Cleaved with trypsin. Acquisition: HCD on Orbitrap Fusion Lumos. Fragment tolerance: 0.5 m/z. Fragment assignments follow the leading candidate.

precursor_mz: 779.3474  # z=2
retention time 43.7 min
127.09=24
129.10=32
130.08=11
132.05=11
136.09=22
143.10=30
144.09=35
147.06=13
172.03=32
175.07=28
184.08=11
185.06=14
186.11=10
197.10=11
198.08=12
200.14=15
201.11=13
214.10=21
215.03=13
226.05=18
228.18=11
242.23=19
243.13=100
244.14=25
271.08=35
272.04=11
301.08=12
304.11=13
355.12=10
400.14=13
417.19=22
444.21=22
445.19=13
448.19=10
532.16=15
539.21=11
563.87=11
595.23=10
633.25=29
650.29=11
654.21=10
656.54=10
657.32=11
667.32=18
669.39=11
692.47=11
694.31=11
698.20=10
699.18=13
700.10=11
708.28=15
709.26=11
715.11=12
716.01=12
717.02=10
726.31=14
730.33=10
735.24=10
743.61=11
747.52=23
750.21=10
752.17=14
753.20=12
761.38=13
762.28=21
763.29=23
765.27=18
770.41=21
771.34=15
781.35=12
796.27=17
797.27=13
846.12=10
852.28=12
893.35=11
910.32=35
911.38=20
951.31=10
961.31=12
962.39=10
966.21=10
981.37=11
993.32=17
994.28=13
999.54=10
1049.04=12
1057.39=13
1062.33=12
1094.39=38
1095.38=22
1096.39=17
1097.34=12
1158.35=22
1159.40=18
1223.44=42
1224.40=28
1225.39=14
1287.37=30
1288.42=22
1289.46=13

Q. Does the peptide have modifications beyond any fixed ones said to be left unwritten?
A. Yes. To be listed: carbamidomethylation on the N-terminus and oxidation on M5.

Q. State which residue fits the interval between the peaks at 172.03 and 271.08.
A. Peak-to-peak difference 99.05; matches valine (V), residue mass 99.07.

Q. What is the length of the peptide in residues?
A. 12 residues.

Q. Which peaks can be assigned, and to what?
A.
  243.13 a2
  910.32 y7
  271.08 b2
  144.09 a1
  172.03 b1
  1287.37 y10
  633.25 y5
  175.07 y1
  417.19 y3
  136.09 immonium Y
  1158.35 y9
  1288.42 y10 M+1
  762.28 b6
  770.41 p-H2O 2+
  911.38 y7 M+1
  1159.40 y9 M+1
  796.27 y6
  532.16 y4
  304.11 y2
  400.14 b3
  1057.39 y8
  893.35 y7-NH3

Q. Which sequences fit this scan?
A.
- [+57.0215]-NVETM[+15.9949]NYTDIER 0.85
- NVE[+57.0215]TM[+15.9949]NYTDIER 0.05
The peaks do not settle the modification site.